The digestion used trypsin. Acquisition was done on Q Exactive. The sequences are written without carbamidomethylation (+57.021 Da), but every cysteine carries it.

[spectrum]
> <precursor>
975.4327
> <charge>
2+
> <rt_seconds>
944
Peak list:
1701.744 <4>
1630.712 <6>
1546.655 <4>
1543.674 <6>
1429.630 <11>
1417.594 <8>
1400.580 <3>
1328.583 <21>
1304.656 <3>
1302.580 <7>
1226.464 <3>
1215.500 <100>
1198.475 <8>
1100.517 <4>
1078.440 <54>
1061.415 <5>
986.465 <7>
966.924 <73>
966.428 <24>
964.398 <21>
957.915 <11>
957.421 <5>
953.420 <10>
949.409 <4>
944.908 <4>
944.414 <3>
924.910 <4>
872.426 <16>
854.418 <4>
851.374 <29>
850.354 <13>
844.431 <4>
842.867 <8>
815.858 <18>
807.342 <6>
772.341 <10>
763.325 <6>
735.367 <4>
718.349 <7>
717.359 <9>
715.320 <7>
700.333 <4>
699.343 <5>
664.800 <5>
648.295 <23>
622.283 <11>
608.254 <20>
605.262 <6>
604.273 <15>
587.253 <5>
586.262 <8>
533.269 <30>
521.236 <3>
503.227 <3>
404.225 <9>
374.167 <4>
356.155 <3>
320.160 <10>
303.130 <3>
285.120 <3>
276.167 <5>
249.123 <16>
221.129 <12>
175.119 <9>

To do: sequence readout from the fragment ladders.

Precursor m/z 975.4327 at 2+ works out to 1948.851 Da neutral mass.

Beginning at water plus a proton (19.018), read the y ions from the C-terminus:
y1 175.119: +156.101 = R
y2 276.167: +101.048 = T
y3 404.225: +128.058 = Q
y4 533.269: +129.044 = E
y5 648.295: +115.026 = D
y6 763.325: +115.030 = D
y7 850.354: +87.029 = S
y8 964.398: +114.044 = N
y9 1078.440: +114.042 = N
y10 1215.500: +137.060 = H
y11 1328.583: +113.083 = L/I
y12 1429.630: +101.047 = T
y13 1543.674: +114.044 = N
y14 1630.712: +87.038 = S
y15 1701.744: +71.032 = A
Step from the final y ion to the whole peptide (MH+): 248.11 = a gap that could be F + T

For the b series, read from the N-terminus and start from a proton (1.007):
b2 249.123: +248.116 = a gap that could be F + T
b3 320.160: +71.037 = A
b5 521.236: +201.076 = a gap that could be N + S
b6 622.283: +101.047 = T
b7 735.367: +113.084 = L/I
b8 872.426: +137.059 = H
b9 986.465: +114.039 = N
b10 1100.517: +114.052 = N
b12 1302.580: +202.063 = a gap that could be A + M, or D + S
b13 1417.594: +115.014 = D
b14 1546.655: +129.061 = E
Going from the last b ion to the whole peptide (MH+ minus water): 385.19 = an unread stretch

From these steps alone: [gap 248.116]ASNTLHNNSDDEQTR. Each L may be isoleucine.

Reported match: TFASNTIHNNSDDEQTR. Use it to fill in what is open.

248.116: TF, 248.116 by calculation
Whole peptide: calculated 1948.851 Da, measured 1948.851.

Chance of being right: 0.99
Peak labels: y1 = 175.119; a2 = 221.129; b2 = 249.123; y2 = 276.167; int. SNT-H2O = 285.120; int. SNT = 303.130; b3 = 320.160; int. ASNT = 374.167; y3 = 404.225; b5-H2O = 503.227; b5 = 521.236; y4 = 533.269; b6-H2O = 604.273; b6-NH3 = 605.262; y10++ = 608.254; b6 = 622.283; y5 = 648.295; y11++ = 664.800; y12++ = 715.320; b7-H2O = 717.359; b7 = 735.367; y6 = 763.325; y13++ = 772.341; y14-NH3++ = 807.342; y14++ = 815.858; y15-NH3++ = 842.867; a8 = 844.431; y7 = 850.354; y15++ = 851.374; b8-H2O = 854.418; b8 = 872.426; y16++ = 924.910; y8 = 964.398; parent-H2O++ = 966.428; parent-NH3++ = 966.924; b9 = 986.465; y9-NH3 = 1061.415; y9 = 1078.440; b10 = 1100.517; y10-NH3 = 1198.475; y10 = 1215.500; b12 = 1302.580; y11 = 1328.583; b13-NH3 = 1400.580; b13 = 1417.594; y12 = 1429.630; y13 = 1543.674; b14 = 1546.655; y14 = 1630.712; y15 = 1701.744